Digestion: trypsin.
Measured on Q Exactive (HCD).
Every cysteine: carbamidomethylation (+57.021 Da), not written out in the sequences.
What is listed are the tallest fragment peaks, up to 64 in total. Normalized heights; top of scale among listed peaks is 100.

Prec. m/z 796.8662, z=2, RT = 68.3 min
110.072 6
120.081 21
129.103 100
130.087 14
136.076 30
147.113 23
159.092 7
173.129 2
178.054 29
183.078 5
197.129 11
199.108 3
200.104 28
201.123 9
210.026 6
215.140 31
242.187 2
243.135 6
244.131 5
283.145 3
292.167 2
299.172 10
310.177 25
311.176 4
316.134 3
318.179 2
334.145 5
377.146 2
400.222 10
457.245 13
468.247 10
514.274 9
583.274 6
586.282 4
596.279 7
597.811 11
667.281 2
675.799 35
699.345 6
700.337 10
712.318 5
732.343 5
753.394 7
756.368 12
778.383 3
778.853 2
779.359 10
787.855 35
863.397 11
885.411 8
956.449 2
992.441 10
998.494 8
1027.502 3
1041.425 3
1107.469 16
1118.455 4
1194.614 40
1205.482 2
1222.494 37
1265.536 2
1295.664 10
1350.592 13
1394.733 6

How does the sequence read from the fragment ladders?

Precursor m/z = 796.8662, charge = 2+, neutral mass = 1591.718 Da.

The y ladder begins at 19.018 (water plus a proton) and is read from the C-terminus:
y1 147.113: +128.095 = K
y2 310.177: +163.064 = Y
y3 457.245: +147.068 = F
y5 700.337: +243.092 = tentatively D + Q, or E + N, or G + W, order unknown
y6 863.397: +163.060 = Y
y7 992.441: +129.044 = E
y8 1107.469: +115.028 = D
y9 1222.494: +115.025 = D
y10 1350.592: +128.098 = K
The whole peptide (MH+) lies 242.13 above the last y ion, matching tentatively E + L/I, or K + N, order unknown

These steps get as far as <242.13>KDDEY<243.092>FYK, leaving the gaps open.

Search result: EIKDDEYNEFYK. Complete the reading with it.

Gap 242.13 -> EI (242.127)
Gap 243.092 -> NE (243.086)
Peptide mass: 1591.704 Da (calculated).

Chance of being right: 99%
Ion assignments: y1 at 147.113, y2 at 310.177, y3 at 457.245, y5 at 700.337, y6 at 863.397, y7 at 992.441, y8 at 1107.469, y9 at 1222.494, y10 at 1350.592, y10²⁺ at 675.799, y11²⁺ at 732.343, b2 at 243.135, y1-H2O at 129.103, y1-NH3 at 130.087, y2-H2O at 292.167, y10-NH3²⁺ at 667.281, b4-H2O at 468.247, b5-H2O at 583.274, b6-H2O at 712.318, b10-H2O at 1265.536, a2 at 215.140, p-H2O²⁺ at 787.855, IK internal at 242.187, KD internal at 244.131, imm(F) at 120.081, imm(Y) at 136.076